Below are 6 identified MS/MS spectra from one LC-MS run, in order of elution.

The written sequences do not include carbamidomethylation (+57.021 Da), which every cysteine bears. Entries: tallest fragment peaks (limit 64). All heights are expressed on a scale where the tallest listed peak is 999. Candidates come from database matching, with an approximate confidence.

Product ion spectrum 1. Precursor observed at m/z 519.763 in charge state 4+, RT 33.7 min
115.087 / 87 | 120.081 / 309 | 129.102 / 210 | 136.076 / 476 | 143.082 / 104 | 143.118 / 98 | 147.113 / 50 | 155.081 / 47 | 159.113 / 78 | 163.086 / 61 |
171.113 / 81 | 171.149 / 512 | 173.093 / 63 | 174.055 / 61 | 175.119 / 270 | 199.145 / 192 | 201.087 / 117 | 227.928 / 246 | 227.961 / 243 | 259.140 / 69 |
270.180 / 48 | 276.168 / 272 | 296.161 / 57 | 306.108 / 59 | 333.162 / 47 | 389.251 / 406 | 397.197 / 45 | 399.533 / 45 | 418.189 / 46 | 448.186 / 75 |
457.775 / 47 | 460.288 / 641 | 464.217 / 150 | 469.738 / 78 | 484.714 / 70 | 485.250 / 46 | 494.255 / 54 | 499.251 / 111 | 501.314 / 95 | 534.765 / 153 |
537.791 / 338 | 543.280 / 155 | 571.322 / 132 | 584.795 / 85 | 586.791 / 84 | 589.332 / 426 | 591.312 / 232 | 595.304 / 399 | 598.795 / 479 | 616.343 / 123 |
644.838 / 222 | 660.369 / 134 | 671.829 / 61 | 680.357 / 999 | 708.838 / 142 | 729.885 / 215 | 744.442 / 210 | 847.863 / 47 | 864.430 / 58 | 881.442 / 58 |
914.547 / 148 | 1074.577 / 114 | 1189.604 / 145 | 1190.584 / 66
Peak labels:
a_2 115.087
Y immonium 136.076
b_2 143.082
y_1 175.119
y_2-NH3 259.140
y_2 276.168
y_3 389.251
b_12+++ 399.533
b_4 448.186
y_4 460.288
b_10++ 499.251
b_11++ 534.765
y_5-H2O 571.322
y_5 589.332
b_12++ 598.795
y_6 660.369
b_14++ 708.838
Peptide: AAW[+3.9949]DKIGGHGAQYGAEALTR [85%]

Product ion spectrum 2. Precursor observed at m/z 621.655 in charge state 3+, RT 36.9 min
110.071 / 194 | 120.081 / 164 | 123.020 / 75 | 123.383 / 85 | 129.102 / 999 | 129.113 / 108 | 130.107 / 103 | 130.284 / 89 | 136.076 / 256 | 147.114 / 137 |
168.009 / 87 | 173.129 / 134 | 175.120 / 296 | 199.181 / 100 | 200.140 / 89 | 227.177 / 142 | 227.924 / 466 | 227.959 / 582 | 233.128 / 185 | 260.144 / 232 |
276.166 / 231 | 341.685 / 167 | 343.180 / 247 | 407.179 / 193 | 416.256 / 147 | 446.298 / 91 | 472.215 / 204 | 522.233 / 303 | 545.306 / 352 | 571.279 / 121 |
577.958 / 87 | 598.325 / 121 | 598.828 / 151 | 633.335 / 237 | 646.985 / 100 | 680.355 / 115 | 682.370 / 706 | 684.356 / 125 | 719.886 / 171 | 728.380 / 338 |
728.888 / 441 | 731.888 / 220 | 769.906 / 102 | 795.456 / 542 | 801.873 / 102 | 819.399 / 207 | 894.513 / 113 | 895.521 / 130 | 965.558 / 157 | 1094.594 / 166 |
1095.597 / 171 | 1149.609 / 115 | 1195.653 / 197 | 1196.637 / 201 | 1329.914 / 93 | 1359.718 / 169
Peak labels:
H immonium 110.071
R immonium 129.113
Y immonium 136.076
y_1 175.120
b_2 260.144
y_5++ 341.685
b_3-CH4SO 343.180
b_3 407.179
y_3 416.256
y_4 545.306
y_10++ 598.325
y_10++ isotope 598.828
y_5 682.370
y_12++ 728.380
y_12++ isotope 728.888
y_6 795.456
y_7 894.513
y_7 isotope 895.521
y_8 965.558
y_9 1094.594
y_9 isotope 1095.597
y_10 1195.653
Peptide: MKM[+15.9949]PYTEAVIHEIQR as its M+1 isotope [85%]

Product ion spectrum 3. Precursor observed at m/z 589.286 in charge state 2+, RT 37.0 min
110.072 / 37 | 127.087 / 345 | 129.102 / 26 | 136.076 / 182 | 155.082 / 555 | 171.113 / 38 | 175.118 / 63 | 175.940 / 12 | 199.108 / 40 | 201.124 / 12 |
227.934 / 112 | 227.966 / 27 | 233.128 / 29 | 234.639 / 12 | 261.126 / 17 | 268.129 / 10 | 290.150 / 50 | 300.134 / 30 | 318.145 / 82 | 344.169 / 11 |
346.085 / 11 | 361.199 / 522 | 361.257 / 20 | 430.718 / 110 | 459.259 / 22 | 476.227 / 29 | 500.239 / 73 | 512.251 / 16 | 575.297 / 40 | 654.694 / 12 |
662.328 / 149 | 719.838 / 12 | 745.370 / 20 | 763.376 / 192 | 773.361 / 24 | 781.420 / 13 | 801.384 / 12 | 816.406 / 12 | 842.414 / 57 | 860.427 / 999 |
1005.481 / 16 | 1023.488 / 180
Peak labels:
a_2 127.087
Y immonium 136.076
b_2 155.082
int PT-CO 171.113
y_1 175.118
int PT 199.108
int PY-CO 233.128
int PY 261.126
a_3 290.150
b_3-H2O 300.134
b_3 318.145
y_2-NH3 344.169
y_2 361.199
y_7++ 430.718
y_3 476.227
int PTSVD 500.239
y_8++ 512.251
y_4 575.297
y_5 662.328
y_6-H2O 745.370
y_6 763.376
y_7-H2O 842.414
y_7 860.427
y_8-H2O 1005.481
y_8 1023.488
Peptide: GPYPTSVDWR [99%]

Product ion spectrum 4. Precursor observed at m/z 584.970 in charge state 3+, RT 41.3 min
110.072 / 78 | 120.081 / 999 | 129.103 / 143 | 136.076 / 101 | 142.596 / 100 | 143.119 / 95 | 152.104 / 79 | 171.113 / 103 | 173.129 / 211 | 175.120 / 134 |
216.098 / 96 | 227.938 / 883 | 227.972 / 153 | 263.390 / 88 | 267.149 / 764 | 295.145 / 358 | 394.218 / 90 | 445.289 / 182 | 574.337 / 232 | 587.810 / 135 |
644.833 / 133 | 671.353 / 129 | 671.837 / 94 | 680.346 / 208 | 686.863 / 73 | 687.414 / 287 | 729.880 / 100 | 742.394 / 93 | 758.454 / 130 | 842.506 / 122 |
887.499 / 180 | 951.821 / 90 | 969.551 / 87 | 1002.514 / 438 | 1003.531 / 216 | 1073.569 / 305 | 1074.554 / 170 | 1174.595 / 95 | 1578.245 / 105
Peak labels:
F immonium 120.081
int VA-CO 143.119
int VA 171.113
y_1 175.120
int NT 216.098
a_2 267.149
b_2 295.145
b_3 394.218
y_4 445.289
y_5 574.337
y_11++ 587.810
y_12++ 644.833
y_13-H2O++ 671.353
y_13-NH3++ 671.837
b_6 680.346
y_6 687.414
y_14++ 729.880
y_7 758.454
y_8 887.499
y_9 1002.514
y_10 1073.569
y_11 1174.595
Peptide: FFVANTAN[+0.9840]EALEAAKR [98%]

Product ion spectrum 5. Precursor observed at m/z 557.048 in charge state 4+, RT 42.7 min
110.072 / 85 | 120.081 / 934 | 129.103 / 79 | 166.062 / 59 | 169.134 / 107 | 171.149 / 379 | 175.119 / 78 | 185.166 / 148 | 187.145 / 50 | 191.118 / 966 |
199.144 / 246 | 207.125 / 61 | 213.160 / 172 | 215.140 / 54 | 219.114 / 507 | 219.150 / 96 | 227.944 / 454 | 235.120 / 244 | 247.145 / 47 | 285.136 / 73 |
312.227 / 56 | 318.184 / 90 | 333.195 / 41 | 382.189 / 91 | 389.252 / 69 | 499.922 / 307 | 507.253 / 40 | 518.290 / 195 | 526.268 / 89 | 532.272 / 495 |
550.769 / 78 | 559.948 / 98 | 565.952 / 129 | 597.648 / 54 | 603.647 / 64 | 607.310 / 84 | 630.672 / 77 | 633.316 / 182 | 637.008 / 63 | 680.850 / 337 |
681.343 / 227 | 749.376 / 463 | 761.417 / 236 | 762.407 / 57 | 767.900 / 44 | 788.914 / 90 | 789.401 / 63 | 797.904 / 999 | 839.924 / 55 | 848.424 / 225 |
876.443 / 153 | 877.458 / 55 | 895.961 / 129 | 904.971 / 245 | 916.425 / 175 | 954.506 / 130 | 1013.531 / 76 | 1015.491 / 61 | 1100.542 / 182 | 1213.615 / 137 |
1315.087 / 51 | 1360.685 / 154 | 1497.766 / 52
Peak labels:
H immonium 110.072
F immonium 120.081
int VV-CO 171.149
y_1 175.119
int VL-CO 185.166
int LT-CO 187.145
a_2 191.118
int VV 199.144
int PH-CO 207.125
int VL 213.160
int LT 215.140
b_2 219.114
int FV-CO 219.150
int PH 235.120
int FV 247.145
int HF 285.136
int VVL 312.227
b_3 318.184
int PHF 382.189
y_3 389.252
y_12+++ 499.922
y_8++ 507.253
y_4 518.290
y_13+++ 532.272
y_9++ 550.769
y_14+++ 565.952
y_15+++ 603.647
y_10++ 607.310
y_5 633.316
y_11++ 680.850
y_12++ 749.376
y_6 761.417
y_13-NH3++ 789.401
y_13++ 797.904
y_14-NH3++ 839.924
y_14++ 848.424
y_7 876.443
y_15-H2O++ 895.961
y_15++ 904.971
y_16++ 954.506
y_9 1100.542
y_10 1213.615
y_11 1360.685
y_12 1497.766
Peptide: AFVVLTPHFLSHDKDQ[+0.9840]LTR [98%]

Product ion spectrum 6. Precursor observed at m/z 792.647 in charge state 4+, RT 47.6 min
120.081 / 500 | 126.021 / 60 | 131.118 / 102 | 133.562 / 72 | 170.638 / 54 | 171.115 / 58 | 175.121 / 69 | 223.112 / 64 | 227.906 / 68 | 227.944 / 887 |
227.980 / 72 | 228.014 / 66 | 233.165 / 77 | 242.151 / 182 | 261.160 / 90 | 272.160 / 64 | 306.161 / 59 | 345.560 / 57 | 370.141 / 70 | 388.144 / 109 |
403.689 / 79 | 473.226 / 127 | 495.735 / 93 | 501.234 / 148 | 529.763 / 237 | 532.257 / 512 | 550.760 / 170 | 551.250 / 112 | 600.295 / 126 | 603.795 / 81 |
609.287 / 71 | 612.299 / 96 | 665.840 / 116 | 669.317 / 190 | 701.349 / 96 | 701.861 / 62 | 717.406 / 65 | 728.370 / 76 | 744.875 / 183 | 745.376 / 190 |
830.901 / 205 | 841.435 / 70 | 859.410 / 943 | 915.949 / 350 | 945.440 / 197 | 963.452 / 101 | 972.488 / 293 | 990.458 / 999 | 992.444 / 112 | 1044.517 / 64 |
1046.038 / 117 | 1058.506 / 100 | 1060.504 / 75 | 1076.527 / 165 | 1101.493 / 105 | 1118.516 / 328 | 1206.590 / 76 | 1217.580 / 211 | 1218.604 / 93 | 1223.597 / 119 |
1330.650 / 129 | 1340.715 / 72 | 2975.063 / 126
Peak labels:
F immonium 120.081
int IG 171.115
y_1 175.121
int LF-CO 233.165
b_2 242.151
int LF 261.160
int SAL 272.160
y_2 306.161
y_6++ 403.689
y_8++ 495.735
y_4 532.257
y_9-H2O++ 550.760
y_9-NH3++ 551.250
y_10-H2O++ 600.295
y_10++ 609.287
y_11++ 665.840
y_5 669.317
y_12++ 701.349
y_13++ 744.875
y_13++ isotope 745.376
y_15++ 830.901
y_16++ 859.410
y_17++ 915.949
b_9-H2O 945.440
b_9 963.452
y_18++ 972.488
y_8 990.458
y_19++ 1046.038
b_10-H2O 1058.506
b_10 1076.527
y_9-NH3 1101.493
y_9 1118.516
b_11-NH3 1206.590
y_10 1217.580
b_11 1223.597
y_11 1330.650
Peptide: LQESYSGPTLFLIGGDSALVQPSHHPEMR as its M+1 isotope [99%]

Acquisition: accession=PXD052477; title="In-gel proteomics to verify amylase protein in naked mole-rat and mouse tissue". The study covers Mus musculus and Heterocephalus glaber. Sample conditions: extract: in-gel tryptic digest. Cleaved with trypsin. Spectra from Orbitrap Exploris 480, fragmentation method HCD.